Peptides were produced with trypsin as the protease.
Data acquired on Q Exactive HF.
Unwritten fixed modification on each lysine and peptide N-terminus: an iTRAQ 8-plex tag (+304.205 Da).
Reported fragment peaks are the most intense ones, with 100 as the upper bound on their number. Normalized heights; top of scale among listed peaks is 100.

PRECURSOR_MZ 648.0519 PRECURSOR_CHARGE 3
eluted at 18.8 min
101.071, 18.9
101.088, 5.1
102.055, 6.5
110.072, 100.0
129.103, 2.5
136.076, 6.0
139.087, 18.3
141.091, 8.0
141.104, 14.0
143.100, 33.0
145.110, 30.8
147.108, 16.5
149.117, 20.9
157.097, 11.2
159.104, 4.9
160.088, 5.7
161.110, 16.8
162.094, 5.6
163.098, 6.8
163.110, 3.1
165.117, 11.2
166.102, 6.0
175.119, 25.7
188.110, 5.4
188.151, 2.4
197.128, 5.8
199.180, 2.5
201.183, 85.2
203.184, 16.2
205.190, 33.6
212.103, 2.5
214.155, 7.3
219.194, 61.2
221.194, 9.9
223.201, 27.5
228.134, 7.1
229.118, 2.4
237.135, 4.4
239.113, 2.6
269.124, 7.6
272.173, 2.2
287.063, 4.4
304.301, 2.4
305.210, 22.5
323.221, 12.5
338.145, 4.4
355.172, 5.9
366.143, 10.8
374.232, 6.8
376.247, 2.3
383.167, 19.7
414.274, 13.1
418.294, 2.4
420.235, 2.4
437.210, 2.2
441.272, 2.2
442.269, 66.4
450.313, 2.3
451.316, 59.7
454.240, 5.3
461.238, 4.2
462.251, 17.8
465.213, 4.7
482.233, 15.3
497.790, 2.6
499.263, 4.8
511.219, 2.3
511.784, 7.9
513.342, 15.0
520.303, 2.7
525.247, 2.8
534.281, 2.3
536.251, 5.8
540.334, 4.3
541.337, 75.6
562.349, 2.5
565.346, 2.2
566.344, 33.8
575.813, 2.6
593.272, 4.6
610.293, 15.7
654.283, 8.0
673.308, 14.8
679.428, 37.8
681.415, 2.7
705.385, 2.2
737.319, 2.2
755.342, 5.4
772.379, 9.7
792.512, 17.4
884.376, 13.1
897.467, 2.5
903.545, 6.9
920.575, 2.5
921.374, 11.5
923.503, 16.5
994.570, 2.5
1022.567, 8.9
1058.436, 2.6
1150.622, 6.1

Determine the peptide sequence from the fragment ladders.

Precursor m/z 648.0519, charge 3+, neutral mass 1941.134 Da.

y-ion series, C-terminus onward, starting at 19.018 (water plus a proton):
y1 451.316: +432.298 = K(+304.21)
y2 566.344: +115.028 = D
y3 679.428: +113.084 = L/I
y4 792.512: +113.084 = L/I
y5 920.575: +128.063 = Q
Remainder from the last y ion to MH+: 1021.57 = a stretch that the mass alone does not identify

Beginning at a proton (1.007), read the b ions from the N-terminus:
b1 442.269: +441.262 = H with the terminal +304.21
b2 541.337: +99.068 = V
b? 923.503: +382.166 = a stretch that the mass alone does not identify
b? 1022.567: +99.064 = V
b? 1150.622: +128.055 = Q

These singly charged ions give only part of the sequence: HV(382.166 Da)VQLLDK. Read L as L or I.

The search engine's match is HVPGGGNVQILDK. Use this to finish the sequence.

The gap of 382.166 is PGGGN, calculated 382.160.
Total: 1941.126 Da calculated, 1941.134 Da from the precursor.

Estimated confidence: 90%
Ions assigned: immonium Q = 101.071, immonium H = 110.072, int. PGG = 212.103, int. PGGG = 269.124, tag ion = 305.210, int. PGGGN = 383.167, a_1 = 414.274, b_1 = 442.269, y_1 = 451.316, b_7++ = 462.251, int. PGGGNV = 482.233, b_8++ = 511.784, a_2 = 513.342, b_2 = 541.337, y_2 = 566.344, b_9++ = 575.813, y_3 = 679.428, y_4 = 792.512, y_5-NH3 = 903.545, y_5 = 920.575, b_7 = 923.503, a_8 = 994.570, b_8 = 1022.567, b_9 = 1150.622